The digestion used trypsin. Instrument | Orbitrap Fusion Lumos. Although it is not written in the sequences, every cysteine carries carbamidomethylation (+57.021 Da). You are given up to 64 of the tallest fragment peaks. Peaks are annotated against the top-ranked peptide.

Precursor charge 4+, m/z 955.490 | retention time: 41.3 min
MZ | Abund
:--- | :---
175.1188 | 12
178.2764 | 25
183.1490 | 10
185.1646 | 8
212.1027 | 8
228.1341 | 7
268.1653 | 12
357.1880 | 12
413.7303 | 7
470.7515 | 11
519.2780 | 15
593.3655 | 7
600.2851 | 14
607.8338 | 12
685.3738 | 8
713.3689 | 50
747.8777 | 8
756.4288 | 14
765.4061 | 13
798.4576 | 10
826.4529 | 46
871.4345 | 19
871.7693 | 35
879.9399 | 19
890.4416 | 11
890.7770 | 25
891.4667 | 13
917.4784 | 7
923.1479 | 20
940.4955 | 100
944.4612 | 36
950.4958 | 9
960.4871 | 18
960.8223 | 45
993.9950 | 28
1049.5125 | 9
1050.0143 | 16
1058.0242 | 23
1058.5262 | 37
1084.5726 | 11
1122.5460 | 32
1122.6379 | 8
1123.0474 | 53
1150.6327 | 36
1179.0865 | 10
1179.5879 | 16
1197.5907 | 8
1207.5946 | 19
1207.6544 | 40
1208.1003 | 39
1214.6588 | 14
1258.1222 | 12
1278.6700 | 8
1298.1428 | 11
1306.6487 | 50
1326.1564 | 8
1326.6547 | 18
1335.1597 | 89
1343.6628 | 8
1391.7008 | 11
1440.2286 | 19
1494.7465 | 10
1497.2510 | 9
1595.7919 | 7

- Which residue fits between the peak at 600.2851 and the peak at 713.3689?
  Spacing 113.0838 -> leucine or isoleucine (L/I), residue mass 113.0841.

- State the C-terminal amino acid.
  R, that is, arginine.

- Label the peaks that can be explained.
  175.1188 = y1 | 1214.6588 = y12 | 607.8338 = y12^2+ | 765.4061 = y15^2+ | 879.9399 = y17^2+ | 944.4612 = y18^2+ | 993.9950 = y19^2+ | 1058.0242 = y20^2+ | 1122.5460 = y21^2+ | 1179.0865 = y22^2+ | 1207.5946 = y23^2+ | 1258.1222 = y24^2+ | 1306.6487 = y25^2+ | 871.4345 = y25^3+ | 1335.1597 = y26^2+ | 890.4416 = y26^3+ | 1391.7008 = y27^2+ | 1440.2286 = y28^2+ | 960.4871 = y28^3+ | 1497.2510 = y29^2+ | 600.2851 = b5 | 713.3689 = b6 | 357.1880 = b6^2+ | 826.4529 = b7 | 413.7303 = b7^2+ | 940.4955 = b8 | 470.7515 = b8^2+ | 519.2780 = b9^2+ | 1150.6327 = b10 | 1207.6544 = b11 | 1049.5125 = y20-NH3^2+ | 1298.1428 = y25-NH3^2+ | 1326.1564 = y26-H2O^2+ | 1326.6547 = y26-NH3^2+ | 685.3738 = a6 | 798.4576 = a7 | 1122.6379 = a10 | 212.1027 = NP internal | 228.1341 = NL internal | 268.1653 = PLG internal | 871.7693 = y25^3+ isotope | 890.7770 = y26^3+ isotope | 960.8223 = y28^3+ isotope | 1050.0143 = y20-NH3^2+ isotope | 1058.5262 = y20^2+ isotope | 1123.0474 = y21^2+ isotope | 1179.5879 = y22^2+ isotope | 1208.1003 = y23^2+ isotope

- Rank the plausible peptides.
  RNQSNLINPLGPTGLEQVENDISDQVTVAGSGSRPR
Chance of being right: 99%
Also possible: none

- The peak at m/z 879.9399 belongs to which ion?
  m/z 879.9399 is labelled y17^2+, which refers to the last 17 residues (NDISDQVTVAGSGSRPR), charge 2+.